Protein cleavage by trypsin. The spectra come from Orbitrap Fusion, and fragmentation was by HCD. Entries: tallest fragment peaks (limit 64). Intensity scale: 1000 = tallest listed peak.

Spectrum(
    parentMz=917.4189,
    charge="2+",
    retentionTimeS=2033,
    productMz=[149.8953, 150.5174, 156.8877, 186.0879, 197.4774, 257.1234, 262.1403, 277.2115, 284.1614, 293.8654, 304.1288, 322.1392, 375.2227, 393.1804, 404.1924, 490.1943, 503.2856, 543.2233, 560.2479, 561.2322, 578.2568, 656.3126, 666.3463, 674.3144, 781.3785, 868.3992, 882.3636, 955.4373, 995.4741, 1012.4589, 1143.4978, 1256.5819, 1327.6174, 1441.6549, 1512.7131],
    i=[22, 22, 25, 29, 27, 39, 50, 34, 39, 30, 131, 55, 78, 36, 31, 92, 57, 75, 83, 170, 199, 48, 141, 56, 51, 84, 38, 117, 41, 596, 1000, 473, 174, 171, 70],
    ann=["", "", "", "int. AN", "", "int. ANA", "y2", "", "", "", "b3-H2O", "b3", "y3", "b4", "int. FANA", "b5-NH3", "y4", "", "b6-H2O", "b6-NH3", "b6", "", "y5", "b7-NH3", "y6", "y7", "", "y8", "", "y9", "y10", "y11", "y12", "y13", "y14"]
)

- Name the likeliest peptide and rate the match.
  SSFANAIMGSSDYQIDK, probability 99%